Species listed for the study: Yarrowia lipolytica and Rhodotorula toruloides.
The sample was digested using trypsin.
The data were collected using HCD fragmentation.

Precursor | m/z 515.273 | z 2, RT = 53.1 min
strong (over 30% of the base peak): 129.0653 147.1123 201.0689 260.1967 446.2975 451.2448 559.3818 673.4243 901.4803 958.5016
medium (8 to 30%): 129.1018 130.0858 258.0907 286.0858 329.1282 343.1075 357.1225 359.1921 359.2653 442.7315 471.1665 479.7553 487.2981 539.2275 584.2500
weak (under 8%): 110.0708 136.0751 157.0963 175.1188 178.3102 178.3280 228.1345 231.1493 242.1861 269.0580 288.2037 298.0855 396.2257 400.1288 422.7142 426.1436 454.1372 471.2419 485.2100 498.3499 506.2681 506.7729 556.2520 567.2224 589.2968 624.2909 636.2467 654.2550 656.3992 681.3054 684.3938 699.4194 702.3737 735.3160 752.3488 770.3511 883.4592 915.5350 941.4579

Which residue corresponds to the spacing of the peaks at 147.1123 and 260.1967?
Gap of 113.0844 observed, consistent with residue mass 113.0841 for leucine or isoleucine (L/I).

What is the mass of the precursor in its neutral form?
1028.531 Da, found by subtracting 1.00728 from the m/z and multiplying the difference by 2.

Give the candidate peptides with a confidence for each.
AGC[+125.0477]NISVIK
Probability correct: 0.99

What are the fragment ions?
y8: 958.50
y6: 673.42
y4: 446.30
y7: 901.48
y7²⁺: 451.24
y1: 147.11
y5: 559.38
y2: 260.20
b2: 129.07
y1-NH3: 130.09
y8²⁺: 479.76
b3: 357.12
C[+125.0477]N internal: 343.11
y1-H2O: 129.10
GC[+125.0477]-CO internal: 258.09
y7-NH3²⁺: 442.73
a3: 329.13
y3: 359.27
b5: 584.25
GC[+125.0477] internal: 286.09
b4: 471.17
b4-NH3: 454.14
b5-NH3: 567.22
NI internal: 228.13
y6-NH3: 656.40
a5: 556.25
b7: 770.35
GC[+125.0477]N internal: 400.13
y8-NH3²⁺: 471.24
b6-NH3: 654.26
precursor-H2O²⁺: 506.27
y2-H2O: 242.19

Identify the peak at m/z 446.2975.
The m/z 446.2975 peak is y4, meaning the last 4 residues (SVIK), charge 1+.

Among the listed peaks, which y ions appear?
y1, y2, y3, y4, y5, y6, y7 and y8.

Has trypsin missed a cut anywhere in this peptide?
Count: 0.